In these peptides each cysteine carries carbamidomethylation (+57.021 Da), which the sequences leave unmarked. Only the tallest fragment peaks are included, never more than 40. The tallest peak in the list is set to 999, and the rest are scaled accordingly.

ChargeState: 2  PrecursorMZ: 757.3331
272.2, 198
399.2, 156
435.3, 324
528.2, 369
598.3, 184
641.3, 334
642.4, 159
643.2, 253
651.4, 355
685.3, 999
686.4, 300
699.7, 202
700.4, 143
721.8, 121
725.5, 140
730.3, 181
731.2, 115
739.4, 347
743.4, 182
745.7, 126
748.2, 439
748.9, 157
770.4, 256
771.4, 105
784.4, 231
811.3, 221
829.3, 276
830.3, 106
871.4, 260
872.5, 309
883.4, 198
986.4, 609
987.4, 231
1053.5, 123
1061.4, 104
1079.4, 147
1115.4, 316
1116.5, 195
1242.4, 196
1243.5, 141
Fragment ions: {"685.3": "y5", "986.4": "y8", "748.2": "precursor-18^2+", "528.2": "b4", "651.4": "y10^2+", "435.3": "y3", "1115.4": "y9", "686.4": "y5 isotope", "829.3": "b7", "871.4": "y7", "643.2": "b5", "987.4": "y8 isotope", "784.4": "y6", "811.3": "b7-18", "272.2": "y2", "1242.4": "b10", "1116.5": "y9 isotope", "598.3": "y4", "730.3": "b6", "399.2": "b3", "1079.4": "b9", "1243.5": "b10 isotope", "830.3": "b7 isotope", "1061.4": "b9-18"}
Top hit: DPWEDSVSYYPR
Estimated confidence: 0.99
Modifications: none
Monoisotopic mass: 1512.6521 Da
Explained intensity: 69%
Cleavages seen: 9 of 11
Residues whose order the peaks leave open: D1-P2, P11-R12

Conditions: Sample organism: Magallana gigas. Experimental condition: material: gill mitochondria; extract: phosphoprotein-enriched mitochondrial proteins. Enzymatic digestion was performed using trypsin. Precursors were fragmented using CID. Fragment masses are of low resolution, good to about 0.5 m/z.